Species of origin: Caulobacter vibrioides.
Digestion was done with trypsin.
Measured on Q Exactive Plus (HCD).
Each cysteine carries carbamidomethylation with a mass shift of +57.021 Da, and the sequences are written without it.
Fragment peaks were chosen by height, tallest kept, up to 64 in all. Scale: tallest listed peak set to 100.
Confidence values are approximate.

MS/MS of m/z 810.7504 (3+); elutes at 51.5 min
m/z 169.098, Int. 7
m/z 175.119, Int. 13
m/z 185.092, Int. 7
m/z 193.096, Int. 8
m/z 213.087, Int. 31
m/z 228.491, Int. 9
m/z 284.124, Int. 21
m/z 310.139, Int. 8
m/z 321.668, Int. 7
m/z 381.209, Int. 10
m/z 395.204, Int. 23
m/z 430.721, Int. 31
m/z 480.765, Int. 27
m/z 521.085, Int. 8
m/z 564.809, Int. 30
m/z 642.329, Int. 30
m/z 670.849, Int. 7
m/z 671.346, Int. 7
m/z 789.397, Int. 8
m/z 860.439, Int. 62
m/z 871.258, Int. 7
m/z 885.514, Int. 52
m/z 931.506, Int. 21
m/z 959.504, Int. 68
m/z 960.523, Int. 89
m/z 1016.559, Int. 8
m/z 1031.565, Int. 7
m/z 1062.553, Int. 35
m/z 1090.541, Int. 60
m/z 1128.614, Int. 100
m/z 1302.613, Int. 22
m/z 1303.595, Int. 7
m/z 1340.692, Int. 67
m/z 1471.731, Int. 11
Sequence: RAAASQGFAVMPDPAPNQLSFVR
Estimated probability: 90%
Calculated mass: 2429.2274 Da; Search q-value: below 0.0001; Protein: M28-family zinc peptidase (CCNA_02662, A0A0H3CB63); Residues: 422-444; Taxon: Caulobacter vibrioides; Precursor neutral mass: 2429.229 Da; Residues the ladder does not order: R1-G7, P12-D13, P16-V22
Identified fragments: y1 (175.119), y8 (960.523), y8²⁺ (480.765), y9 (1031.565), y10 (1128.614), y10²⁺ (564.809), y12 (1340.692), y12²⁺ (670.849), y13 (1471.731), b7 (642.329), b7²⁺ (321.668), b8 (789.397), b8²⁺ (395.204), b9 (860.439), b9²⁺ (430.721), b10 (959.504), b11 (1090.541), b13 (1302.613), a10 (931.506), a11 (1062.553), internal PA (169.098), internal PD-CO (185.092), internal PD (213.087), internal DPA (284.124), internal PDP (310.139), y12²⁺ M+1 (671.346)